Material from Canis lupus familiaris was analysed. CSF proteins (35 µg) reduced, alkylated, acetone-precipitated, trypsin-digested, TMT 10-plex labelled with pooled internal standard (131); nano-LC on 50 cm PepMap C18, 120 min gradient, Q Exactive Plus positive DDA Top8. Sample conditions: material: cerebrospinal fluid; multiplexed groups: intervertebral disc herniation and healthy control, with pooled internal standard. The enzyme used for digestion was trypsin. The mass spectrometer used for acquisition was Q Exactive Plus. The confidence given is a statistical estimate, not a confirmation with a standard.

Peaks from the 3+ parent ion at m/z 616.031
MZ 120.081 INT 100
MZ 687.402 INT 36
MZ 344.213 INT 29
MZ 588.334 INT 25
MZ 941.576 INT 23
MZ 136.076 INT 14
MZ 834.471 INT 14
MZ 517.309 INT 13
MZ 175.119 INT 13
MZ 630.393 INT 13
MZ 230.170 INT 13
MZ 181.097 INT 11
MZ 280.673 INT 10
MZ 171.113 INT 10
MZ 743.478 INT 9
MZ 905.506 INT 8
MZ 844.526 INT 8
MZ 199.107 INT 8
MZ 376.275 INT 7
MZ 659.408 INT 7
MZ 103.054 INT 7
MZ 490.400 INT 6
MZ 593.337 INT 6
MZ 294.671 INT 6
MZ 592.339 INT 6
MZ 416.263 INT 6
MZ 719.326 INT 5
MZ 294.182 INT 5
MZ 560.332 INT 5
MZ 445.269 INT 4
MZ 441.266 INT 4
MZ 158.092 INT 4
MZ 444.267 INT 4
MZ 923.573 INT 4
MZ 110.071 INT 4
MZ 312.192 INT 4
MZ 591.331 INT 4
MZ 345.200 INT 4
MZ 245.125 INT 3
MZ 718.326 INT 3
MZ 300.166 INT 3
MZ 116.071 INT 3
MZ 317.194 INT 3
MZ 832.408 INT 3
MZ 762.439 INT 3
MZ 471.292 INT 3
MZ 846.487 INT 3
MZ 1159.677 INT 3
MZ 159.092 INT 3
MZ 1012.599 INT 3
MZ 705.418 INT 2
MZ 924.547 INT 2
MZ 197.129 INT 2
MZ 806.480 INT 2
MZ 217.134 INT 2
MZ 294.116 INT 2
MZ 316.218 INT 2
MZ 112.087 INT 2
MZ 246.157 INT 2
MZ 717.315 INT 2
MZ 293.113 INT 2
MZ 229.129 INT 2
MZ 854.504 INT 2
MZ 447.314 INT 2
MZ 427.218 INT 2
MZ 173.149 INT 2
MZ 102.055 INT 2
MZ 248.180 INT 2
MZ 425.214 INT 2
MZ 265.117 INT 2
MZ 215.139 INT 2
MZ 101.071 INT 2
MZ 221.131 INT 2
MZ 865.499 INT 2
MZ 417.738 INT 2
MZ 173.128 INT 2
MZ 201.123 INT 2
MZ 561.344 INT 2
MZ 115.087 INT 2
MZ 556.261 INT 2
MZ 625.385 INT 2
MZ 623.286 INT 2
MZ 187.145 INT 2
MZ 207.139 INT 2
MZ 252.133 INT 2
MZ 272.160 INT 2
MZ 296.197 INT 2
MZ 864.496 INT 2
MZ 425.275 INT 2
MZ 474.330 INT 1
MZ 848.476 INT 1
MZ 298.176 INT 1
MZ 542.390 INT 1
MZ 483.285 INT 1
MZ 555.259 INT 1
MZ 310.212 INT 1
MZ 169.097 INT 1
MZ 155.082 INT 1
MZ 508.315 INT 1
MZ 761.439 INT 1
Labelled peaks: 175.119 (y1 +R) | 246.157 (y2 +A) | 317.194 (y3 +A) | 416.263 (y4 +V) | 517.309 (y5 +T) | 630.393 (y6 +L) | 743.478 (y7 +L) | 844.526 (y8 +T) | 941.576 (y9 +P) | 471.292 (y9 2+) | 1159.677 (y11 +FA) | 344.213 (b1 +[TMT6plex]-N) | 441.266 (b2 +P) | 588.334 (b3 +F) | 687.402 (b4 +V) | 834.471 (b5 +F) | 905.506 (b6 +A) | 158.092 (y1-NH3) | 229.129 (y2-NH3) | 300.166 (y3-NH3) | 923.573 (y9-H2O) | 924.547 (y9-NH3) | 316.218 (a1) | 659.408 (a4) | 806.480 (a5) | 169.097 (AP internal) | 171.113 (VA internal) | 173.128 (TV-CO internal) | 181.097 (PT-H2O internal) | 187.145 (TL-CO internal) | 197.129 (TL-H2O internal) | 199.107 (PT internal) | 201.123 (TV internal) | 215.139 (TL internal) | 272.160 (TVA internal) | 294.182 (PTL-H2O internal) | 312.192 (PTL internal) | 425.275 (PTLL internal) | 112.087 (immonium R-NH3) | 120.081 (immonium F) | 230.170 (intact tag)
Top hit: [TMT6plex]-NPFVFAPTLLTVAAR (confidence 99%)
Modifications: a TMT 6/10/11-plex tag on the N-terminus | Theoretical neutral mass: 1845.0715 Da | Protein: Afamin (AFM, A0A8I3NCZ8) | Precursor neutral mass: 1845.071 Da | Order taken from the database: none